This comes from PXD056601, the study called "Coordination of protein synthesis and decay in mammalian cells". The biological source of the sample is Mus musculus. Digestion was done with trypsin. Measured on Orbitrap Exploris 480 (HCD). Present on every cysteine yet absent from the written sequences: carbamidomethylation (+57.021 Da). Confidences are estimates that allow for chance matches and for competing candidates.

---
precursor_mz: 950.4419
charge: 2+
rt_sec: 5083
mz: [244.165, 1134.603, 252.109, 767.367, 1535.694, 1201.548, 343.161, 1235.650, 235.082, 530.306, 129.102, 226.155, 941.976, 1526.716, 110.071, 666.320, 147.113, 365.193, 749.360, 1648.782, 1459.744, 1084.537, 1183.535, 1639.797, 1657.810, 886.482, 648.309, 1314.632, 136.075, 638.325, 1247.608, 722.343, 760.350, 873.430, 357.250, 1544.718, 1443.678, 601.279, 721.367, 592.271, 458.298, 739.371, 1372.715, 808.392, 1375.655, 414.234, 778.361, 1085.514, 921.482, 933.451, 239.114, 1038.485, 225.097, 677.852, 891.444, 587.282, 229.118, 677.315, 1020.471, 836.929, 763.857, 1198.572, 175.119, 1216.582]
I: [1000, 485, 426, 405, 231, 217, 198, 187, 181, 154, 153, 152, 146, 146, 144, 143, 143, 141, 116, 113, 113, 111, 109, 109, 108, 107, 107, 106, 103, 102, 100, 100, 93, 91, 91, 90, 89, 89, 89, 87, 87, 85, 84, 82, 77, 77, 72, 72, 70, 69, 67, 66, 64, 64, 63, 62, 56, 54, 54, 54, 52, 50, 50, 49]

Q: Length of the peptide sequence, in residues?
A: It contains 14 residues.

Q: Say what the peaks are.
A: 175.119 y1, 530.306 y4, 808.392 y6, 921.482 y7, 1084.537 y8, 1247.608 y9, 1375.655 y10, 1535.694 y11, 1648.782 y12, 252.109 b2, 365.193 b3, 235.082 b2-17, 110.071 immonium H, 136.075 immonium Y

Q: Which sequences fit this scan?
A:
1. NHICQYYIYDLQNR - 99%
Another precursor seems to contribute: LDNVSHTPSSYIETLPK [z=2] - 147.113 y1, 229.118 b2, 244.165 y2, 343.161 b3, 357.250 y3, 458.298 y4, 666.320 b6, 767.367 b7, 1038.485 b10, 1134.603 y10, 1201.548 b11, 1235.650 y11, 1314.632 b12, 1372.715 y12, 1443.678 b13, 1459.744 y13, 1544.718 b14, 1657.810 b15